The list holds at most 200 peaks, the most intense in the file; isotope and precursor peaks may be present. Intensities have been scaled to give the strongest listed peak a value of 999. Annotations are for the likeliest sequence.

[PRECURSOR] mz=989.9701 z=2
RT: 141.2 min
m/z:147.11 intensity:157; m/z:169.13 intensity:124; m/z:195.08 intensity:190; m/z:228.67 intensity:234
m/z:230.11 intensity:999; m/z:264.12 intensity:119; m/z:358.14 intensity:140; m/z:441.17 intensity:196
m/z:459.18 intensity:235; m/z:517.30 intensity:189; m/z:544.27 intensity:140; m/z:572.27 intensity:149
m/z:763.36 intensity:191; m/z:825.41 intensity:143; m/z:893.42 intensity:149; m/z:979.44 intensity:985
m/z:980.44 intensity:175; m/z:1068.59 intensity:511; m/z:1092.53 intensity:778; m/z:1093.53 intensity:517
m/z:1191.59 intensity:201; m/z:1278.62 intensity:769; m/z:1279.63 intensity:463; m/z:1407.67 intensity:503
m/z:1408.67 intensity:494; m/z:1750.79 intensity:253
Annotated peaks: 147.11 y1, 230.11 b2, 358.14 int QND, 441.17 b4-H2O, 459.18 b4, 517.30 y4, 544.27 a5, 572.27 b5, 763.36 y6, 979.44 y8, 980.44 y8 isotope, 1092.53 y9, 1191.59 y10, 1278.62 y11, 1279.63 y11 isotope, 1407.67 y12, 1408.67 y12 isotope
Shortlist:
1. TQNDLESVISEMDQLEK: 0.99
Calculated mass: 1977.9201 Da
Explained intensity: 75%
Cleavages seen: 10 of 16
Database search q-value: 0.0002
Protein match: Phosphoglucomutase-2 (pgm-2, O45934)
Stretches of unproven order: T1-Q2, N3-D4, S10-E11, M12-D13, Q14-E16

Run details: The sample derives from Caenorhabditis elegans. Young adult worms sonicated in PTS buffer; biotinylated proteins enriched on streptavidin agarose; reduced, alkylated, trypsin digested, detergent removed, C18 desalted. The peptides come from proteins digested with trypsin. Instrument = Q Exactive HF; fragmentation = HCD.